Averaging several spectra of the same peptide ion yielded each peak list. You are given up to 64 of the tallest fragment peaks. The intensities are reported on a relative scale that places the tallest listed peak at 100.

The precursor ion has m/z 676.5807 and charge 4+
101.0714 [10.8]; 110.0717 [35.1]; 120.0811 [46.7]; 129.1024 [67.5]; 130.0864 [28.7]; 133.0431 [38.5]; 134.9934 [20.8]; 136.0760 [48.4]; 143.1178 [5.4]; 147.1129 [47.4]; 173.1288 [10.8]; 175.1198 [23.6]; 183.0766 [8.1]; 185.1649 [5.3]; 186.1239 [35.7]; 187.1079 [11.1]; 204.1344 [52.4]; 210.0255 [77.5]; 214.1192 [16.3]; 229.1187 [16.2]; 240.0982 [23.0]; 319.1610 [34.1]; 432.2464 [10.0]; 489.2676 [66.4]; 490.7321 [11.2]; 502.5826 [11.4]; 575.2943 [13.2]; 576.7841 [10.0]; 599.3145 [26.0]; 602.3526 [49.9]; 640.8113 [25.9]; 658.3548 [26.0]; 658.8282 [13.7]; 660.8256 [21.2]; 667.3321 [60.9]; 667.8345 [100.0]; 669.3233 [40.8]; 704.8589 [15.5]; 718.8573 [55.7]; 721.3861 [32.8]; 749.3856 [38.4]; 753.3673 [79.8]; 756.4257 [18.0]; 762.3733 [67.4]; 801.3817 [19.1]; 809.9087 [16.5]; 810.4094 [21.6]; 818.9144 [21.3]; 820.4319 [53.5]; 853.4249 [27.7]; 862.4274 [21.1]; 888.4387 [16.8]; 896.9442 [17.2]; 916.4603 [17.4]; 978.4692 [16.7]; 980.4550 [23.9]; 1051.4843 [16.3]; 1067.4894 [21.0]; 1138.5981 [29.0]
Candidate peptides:
* KGVVAC[Carbamidomethyl]SAGNHAQGVSLSC[Carbamidomethyl]AM[Oxidation]LGIDGK 99%
Calculated monoisotopic mass: 2702.2938 Da | Explained intensity: 61% | Protein's organism: Escherichia coli
Assignments:
- 101.0714: Imm-Q
- 110.0717: Imm-H
- 129.1024: y1-H2O
- 130.0864: y1-NH3
- 133.0431: Imm-C(cam)
- 147.1129: y1
- 186.1239: b2
- 187.1079: y2-NH3
- 204.1344: y2
- 229.1187: internal-ID
- 319.1610: y3
- 432.2464: y4
- 489.2676: y5
- 490.7321: y9^2+
- 575.2943: b18^3+
- 576.7841: b12^2+
- 602.3526: y6
- 640.8113: b13^2+
- 669.3233: b14^2+
- 718.8573: b15^2+
- 749.3856: y7
- 753.3673: b16-H2O^2+
- 756.4257: y8-CH4SO
- 762.3733: b16^2+
- 809.9087: b17-H2O^2+
- 810.4094: b17-NH3^2+
- 818.9144: b17^2+
- 820.4319: y8
- 853.4249: b18-H2O^2+
- 862.4274: b18^2+
- 916.4603: y9-CH4SO
- 980.4550: y9
- 1051.4843: b21^2+
- 1067.4894: y10

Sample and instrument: Species: Escherichia coli. Fragmented using HCD.